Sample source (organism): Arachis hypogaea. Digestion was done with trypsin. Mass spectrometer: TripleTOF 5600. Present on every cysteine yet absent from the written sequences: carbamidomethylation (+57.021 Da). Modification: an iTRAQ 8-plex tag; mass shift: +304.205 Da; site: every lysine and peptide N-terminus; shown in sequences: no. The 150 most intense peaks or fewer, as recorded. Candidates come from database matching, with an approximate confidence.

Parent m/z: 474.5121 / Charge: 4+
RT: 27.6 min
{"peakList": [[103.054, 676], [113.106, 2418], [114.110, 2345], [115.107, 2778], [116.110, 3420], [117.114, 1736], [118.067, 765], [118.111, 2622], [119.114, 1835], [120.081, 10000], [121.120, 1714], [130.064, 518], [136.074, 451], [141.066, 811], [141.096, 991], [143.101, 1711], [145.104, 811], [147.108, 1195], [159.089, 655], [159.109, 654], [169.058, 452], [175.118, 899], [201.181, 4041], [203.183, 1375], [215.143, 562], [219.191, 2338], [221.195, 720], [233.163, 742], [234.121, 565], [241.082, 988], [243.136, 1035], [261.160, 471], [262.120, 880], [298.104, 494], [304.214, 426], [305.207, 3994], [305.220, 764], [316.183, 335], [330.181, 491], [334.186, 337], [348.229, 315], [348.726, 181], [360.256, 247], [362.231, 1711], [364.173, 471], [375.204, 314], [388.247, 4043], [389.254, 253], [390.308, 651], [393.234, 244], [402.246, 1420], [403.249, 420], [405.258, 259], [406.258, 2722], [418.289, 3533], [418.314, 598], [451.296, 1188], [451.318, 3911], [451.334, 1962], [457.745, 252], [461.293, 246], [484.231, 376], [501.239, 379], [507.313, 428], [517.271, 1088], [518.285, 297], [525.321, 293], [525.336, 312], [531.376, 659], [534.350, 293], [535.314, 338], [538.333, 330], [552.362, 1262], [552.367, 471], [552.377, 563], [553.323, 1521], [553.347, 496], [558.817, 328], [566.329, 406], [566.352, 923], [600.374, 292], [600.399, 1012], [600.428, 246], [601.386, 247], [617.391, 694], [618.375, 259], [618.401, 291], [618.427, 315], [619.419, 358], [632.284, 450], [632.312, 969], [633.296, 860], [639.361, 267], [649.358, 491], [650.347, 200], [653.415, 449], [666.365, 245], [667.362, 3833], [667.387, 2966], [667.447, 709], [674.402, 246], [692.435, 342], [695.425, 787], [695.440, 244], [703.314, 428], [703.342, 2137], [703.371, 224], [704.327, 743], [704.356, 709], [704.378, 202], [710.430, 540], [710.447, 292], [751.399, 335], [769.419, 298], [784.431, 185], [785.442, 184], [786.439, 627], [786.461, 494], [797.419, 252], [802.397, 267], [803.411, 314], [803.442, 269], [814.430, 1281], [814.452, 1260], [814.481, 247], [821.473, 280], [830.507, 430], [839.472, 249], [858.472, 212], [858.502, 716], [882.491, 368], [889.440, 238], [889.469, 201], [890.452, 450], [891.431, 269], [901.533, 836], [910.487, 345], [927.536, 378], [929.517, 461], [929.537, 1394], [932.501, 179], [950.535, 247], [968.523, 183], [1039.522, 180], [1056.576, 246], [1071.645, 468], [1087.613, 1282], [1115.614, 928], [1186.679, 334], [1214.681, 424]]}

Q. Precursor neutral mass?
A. The expression (m/z − 1.00728) × 4 evaluates to 1894.019 Da.

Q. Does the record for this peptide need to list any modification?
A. The answer is no.

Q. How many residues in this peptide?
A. It contains 11 residues.

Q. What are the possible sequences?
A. TFNFLEEGTTK
P(correct): 99%
Other contenders: n/a

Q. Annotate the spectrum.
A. reporter ion at 113.11 | reporter ion at 114.11 | reporter ion at 115.11 | reporter ion at 116.11 | reporter ion at 117.11 | reporter ion at 118.11 | reporter ion at 119.11 | reporter ion at 121.12 | b1 at 406.26 | y1 at 451.32 | a2 at 525.34 | y2-H2O at 534.35 | b2-H2O at 535.31 | y2 at 552.37 | b2 at 553.32 | a3 at 639.36 | b3-H2O at 649.36 | b3-NH3 at 650.35 | y3 at 653.42 | b3 at 667.36 | y4-H2O at 692.44 | y4 at 710.43 | a4 at 786.44 | b4-NH3 at 797.42 | b4 at 814.43 | y5-H2O at 821.47 | y5 at 839.47 | b5-NH3 at 910.49 | b5 at 927.54 | y6 at 968.52 | b6-NH3 at 1039.52 | b6 at 1056.58